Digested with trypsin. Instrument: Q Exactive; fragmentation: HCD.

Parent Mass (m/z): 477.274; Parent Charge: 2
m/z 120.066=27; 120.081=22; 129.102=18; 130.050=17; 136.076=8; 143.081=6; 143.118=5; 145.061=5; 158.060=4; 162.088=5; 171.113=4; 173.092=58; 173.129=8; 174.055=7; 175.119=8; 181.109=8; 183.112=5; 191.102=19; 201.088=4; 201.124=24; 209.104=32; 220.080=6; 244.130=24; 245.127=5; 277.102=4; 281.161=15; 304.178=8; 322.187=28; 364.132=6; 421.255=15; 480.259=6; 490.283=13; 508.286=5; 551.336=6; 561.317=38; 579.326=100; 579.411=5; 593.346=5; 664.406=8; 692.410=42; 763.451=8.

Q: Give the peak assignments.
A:
579.326,b_6
173.092,y_2-H2O
692.410,b_7
561.317,b_6-H2O
209.104,b_2
322.187,b_3
120.066,y_1
244.130,y_3-H2O
191.102,y_2
281.161,b_6-H2O++
421.255,b_4
490.283,b_5-H2O
181.109,a_2
763.451,b_8
304.178,b_3-H2O
143.081,int(AA)
508.286,b_5

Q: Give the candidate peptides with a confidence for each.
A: HAIVSAIAAT (0.99)